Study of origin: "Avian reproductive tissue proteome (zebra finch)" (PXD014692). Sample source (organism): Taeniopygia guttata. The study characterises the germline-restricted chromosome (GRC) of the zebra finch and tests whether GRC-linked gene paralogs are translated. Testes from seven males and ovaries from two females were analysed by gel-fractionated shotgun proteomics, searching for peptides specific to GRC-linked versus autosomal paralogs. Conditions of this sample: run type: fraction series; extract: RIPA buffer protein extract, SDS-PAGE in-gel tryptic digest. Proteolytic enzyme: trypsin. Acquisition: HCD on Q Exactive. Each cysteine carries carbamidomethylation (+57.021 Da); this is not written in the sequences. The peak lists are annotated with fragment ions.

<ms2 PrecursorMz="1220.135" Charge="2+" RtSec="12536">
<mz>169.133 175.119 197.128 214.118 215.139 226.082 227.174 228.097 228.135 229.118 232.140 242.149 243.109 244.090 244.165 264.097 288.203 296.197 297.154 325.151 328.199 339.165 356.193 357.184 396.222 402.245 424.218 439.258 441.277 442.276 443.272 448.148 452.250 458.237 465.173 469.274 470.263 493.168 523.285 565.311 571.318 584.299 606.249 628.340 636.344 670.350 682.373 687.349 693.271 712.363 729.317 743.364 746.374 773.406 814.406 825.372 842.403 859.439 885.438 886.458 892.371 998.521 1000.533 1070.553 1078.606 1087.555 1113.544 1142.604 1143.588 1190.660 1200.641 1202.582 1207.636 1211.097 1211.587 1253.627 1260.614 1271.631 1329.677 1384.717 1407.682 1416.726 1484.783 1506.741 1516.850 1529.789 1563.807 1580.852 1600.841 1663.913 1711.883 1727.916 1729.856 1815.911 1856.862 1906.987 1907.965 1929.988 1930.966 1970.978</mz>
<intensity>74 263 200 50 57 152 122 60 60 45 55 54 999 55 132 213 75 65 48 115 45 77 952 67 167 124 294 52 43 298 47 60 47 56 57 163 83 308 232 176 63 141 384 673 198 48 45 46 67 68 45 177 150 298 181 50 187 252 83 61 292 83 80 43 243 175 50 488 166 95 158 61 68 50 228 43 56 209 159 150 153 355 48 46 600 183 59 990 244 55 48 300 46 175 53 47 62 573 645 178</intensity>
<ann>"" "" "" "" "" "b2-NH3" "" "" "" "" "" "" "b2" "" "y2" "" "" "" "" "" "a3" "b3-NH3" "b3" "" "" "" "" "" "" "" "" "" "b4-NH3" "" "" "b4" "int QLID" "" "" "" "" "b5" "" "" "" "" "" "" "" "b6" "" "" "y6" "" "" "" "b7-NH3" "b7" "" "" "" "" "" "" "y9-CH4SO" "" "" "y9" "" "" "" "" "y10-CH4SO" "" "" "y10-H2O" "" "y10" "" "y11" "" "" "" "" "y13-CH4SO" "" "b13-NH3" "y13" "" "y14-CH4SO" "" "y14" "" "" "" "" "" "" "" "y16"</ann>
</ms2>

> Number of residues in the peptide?
Its length is 20 residues.

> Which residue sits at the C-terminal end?
Lysine, K.

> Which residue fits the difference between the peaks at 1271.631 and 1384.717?
The observed gap, 113.086, agrees with the residue mass of leucine or isoleucine (L/I), 113.084.

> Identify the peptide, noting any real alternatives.
NQLIDQFPVIEPWLNQIM[Oxidation]PK [firm, 99%]

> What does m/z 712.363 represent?
The peak at m/z 712.363 is the ion b6, which here means the first 6 residues (NQLIDQ), charge 1+.

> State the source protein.
Malignant T-cell-amplified sequence (MCTS1, A0A674HN73), residues 41 to 60.

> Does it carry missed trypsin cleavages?
No.